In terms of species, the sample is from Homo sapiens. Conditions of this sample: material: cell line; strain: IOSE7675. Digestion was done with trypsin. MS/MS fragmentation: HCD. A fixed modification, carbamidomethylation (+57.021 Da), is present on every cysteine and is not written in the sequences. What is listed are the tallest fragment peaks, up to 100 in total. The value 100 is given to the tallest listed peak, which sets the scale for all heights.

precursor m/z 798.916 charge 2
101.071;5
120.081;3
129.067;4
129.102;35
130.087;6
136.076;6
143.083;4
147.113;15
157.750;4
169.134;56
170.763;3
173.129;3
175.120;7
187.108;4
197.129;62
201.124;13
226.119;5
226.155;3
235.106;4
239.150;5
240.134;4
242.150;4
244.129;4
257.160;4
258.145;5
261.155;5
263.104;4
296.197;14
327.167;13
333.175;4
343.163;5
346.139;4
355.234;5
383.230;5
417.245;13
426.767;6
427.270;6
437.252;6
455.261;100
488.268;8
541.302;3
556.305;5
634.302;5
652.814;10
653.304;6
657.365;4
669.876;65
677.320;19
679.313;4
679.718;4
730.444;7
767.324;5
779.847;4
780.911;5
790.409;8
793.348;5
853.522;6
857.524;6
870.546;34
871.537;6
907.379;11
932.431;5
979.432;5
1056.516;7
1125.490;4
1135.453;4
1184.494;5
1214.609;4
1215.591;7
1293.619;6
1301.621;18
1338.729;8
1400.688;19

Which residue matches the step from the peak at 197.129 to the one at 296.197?
The peaks are 99.068 apart, matching valine (V) with residue mass 99.068.

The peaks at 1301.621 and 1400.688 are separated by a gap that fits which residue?
The residue mass of valine (V) is 99.068, which matches the gap of 99.067.

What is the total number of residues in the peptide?
It contains 16 residues.

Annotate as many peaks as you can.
{"y_1": 147.113, "y_2": 261.155, "y_4": 455.261, "y_5": 556.305, "y_6": 657.365, "y_10": 1056.516, "y_12": 1214.609, "y_13": 1301.621, "y_14": 1400.688, "b_2": 197.129, "b_3": 296.197, "b_4": 383.230, "b_6": 541.302, "y_1-H2O": 129.102, "y_1-NH3": 130.087, "y_2-NH3": 244.129, "y_4-H2O": 437.252, "a_2": 169.134, "a_4": 355.234, "parent-NH3 2+": 790.409, "VS internal": 187.108, "NDI internal": 343.163}

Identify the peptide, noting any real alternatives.
PVVSGTGNDITTPPNK (prob. 0.99)

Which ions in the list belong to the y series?
y1, y2, y4, y5, y6, y10, y12, y13 and y14.